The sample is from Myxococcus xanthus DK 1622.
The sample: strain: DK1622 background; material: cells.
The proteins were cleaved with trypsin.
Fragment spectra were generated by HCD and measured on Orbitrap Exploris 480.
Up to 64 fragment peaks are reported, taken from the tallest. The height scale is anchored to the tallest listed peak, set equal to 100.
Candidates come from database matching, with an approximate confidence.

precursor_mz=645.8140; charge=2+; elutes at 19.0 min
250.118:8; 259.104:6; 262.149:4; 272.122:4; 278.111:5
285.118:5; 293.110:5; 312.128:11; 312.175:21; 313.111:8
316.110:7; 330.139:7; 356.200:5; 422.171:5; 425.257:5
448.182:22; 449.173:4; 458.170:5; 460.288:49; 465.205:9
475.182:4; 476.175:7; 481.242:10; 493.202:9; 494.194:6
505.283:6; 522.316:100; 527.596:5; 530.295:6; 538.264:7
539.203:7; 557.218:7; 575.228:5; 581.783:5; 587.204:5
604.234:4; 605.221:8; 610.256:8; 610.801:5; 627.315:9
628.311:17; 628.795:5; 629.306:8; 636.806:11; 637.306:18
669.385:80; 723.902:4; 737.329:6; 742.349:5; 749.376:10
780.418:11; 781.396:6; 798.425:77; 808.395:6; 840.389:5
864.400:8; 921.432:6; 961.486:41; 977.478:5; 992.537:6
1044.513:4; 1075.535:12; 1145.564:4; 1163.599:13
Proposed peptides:
1. AGSNYEFPIHR (0.99)
Chemical formula: C58H83N17O17
Matched intensity: 63%
Backbone bonds with an ion: 8 of 10
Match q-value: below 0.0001
From protein: Uncharacterized protein (MXAN_4430, Q1D422)
Residues: 97-107
Taxon: Myxococcus xanthus
Precursor neutral mass: 1289.613 Da
Order taken from the database: A1-G2, H10-R11
Ions assigned:
250.118,internal-NY-28
259.104,internal-GSN
278.111,internal-NY
293.110,internal-YE
312.128,b4-18
312.175,y2
313.111,b4-17
330.139,b4
425.257,y3
465.205,a5
476.175,b5-17
481.242,y7^2
493.202,b5
505.283,y4-17
522.316,y4
538.264,y8^2
581.783,y9^2
604.234,b6-18
605.221,b6-17
636.806,precursor-18^2
637.306,precursor-17^2
669.385,y5
780.418,y6-18
781.396,y6-17
798.425,y6
961.486,y7
1075.535,y8